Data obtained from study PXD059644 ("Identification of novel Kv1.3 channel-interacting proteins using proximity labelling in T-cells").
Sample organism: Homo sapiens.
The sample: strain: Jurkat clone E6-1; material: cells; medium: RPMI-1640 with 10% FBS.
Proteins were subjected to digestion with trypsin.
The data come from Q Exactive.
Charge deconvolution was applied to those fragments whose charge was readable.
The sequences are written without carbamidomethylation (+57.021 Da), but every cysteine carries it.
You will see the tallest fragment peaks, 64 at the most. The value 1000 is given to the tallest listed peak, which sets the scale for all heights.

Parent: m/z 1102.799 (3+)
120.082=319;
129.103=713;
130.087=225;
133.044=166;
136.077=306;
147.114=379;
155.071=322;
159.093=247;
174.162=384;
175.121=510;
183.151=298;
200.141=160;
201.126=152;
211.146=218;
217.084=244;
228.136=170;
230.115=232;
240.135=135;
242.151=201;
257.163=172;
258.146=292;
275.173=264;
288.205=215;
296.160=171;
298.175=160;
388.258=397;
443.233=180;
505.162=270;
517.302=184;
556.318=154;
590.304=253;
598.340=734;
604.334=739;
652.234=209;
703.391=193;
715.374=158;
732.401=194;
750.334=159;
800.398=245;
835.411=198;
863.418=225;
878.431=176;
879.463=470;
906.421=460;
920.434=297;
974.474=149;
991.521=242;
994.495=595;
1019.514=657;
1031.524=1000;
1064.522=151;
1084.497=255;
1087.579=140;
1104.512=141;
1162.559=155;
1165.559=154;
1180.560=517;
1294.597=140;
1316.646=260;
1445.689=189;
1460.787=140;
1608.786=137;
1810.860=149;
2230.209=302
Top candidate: LPPTFFCGVCSDTDEDNGNGEDFQSELQK (0.99)
Modifications: only the fixed ones
Elemental formula: C139H204N36O54S2
Calculated mass: 3305.3765 Da
Explained intensity: 47%
Protein match: E3 SUMO-protein ligase RanBP2 (RANBP2, P49792)
Location: 2731-2759
Species: Homo sapiens
Stretches of unproven order: L1-P2, P3-F5, C10-G18, G20-E21
Assignments: 120.082 = Imm-F, 129.103 = y1-H2O, 130.087 = y1-NH3, 133.044 = Imm-C(cam), 147.114 = y1, 183.151 = a2, 211.146 = b2, 257.163 = y2-H2O, 258.146 = y2-NH3, 275.173 = y2, 388.258 = y3, 443.233 = internal PPTF, 517.302 = y4, 556.318 = b5, 590.304 = internal PPTFF, 604.334 = y5, 703.391 = b6, 715.374 = y6-NH3, 732.401 = y6, 750.334 = internal PPTFFC, 863.418 = b7, 879.463 = y7, 920.434 = b8, 994.495 = y8, 1019.514 = b9, 1180.560 = y10, 1294.597 = y11